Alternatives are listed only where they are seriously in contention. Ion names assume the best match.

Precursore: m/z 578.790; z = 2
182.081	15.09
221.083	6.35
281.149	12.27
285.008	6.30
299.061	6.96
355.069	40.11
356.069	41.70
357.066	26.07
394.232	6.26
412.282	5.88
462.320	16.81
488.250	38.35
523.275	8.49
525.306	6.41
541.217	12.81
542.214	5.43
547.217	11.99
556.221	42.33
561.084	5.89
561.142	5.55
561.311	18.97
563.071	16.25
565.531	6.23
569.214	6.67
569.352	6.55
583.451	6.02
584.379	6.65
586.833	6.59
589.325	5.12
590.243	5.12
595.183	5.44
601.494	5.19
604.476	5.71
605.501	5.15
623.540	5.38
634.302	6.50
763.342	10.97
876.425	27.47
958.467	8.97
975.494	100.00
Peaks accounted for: [(975.494, "b8"), (876.425, "b7"), (182.081, "y1"), (281.149, "y2"), (763.342, "b6"), (958.467, "b8-NH3"), (523.275, "y4"), (634.302, "b5"), (394.232, "y3")]
First choice: FQIMNEIVY (very strong)
Calculated mass: 1155.5634 Da | Intensity explained: 33% | Cleavages seen: 4 of 8 | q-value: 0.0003 | Protein match: U5 small nuclear ribonucleoprotein 200 kDa helicase (SNRNP200, O75643) | Protein positions: 701-709 | Taxon: Homo sapiens | Residues the ladder does not order: F1-N5

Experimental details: Sample: Homo sapiens. Conditions of this sample: material: tumor tissue; clinical group: clear cell renal cell carcinoma; extract: HLA class I peptides (W6/32 immunoprecipitation). The samples were not digested with a protease. The mass spectrometer used was LTQ Orbitrap, with CID as the fragmentation method.